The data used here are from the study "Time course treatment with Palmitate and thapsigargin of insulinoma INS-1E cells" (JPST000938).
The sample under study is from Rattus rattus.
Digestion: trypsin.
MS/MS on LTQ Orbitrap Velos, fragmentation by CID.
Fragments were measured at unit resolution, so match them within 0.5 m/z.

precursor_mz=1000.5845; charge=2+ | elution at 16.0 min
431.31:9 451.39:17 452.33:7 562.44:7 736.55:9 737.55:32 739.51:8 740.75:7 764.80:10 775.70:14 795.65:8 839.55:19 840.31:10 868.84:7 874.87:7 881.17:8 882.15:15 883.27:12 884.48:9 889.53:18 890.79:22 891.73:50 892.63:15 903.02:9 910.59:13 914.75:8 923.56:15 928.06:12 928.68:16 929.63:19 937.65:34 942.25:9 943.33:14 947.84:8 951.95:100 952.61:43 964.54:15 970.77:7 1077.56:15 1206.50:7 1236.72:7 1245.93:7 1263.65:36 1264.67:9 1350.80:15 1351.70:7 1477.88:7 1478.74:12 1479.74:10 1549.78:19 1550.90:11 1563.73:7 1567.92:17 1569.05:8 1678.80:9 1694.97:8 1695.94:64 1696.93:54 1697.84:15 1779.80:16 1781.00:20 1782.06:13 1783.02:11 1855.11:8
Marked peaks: y(1) (451.39), y(7) (1077.56), y(8) (1206.50), y(9) (1263.65), b(1) (737.55), b(3) (923.56), b(6) (1236.72), b(7) (1350.80), b(8) (1478.74), b(9) (1549.78), y(1) iso1 (452.33), y(9) iso1 (1264.67), b(7) iso1 (1351.70), b(8) iso1 (1479.74), b(9) iso1 (1550.90)
Hits:
* [+304.2054]-K[+304.2054]GEANQNQAK[+304.2054]: very strong, 99%
Calculated monoisotopic mass: 1999.1579 Da; Bonds covered: 7 of 9; Precursor neutral mass: 1999.154 Da; Residues whose order the peaks leave open: A4-Q6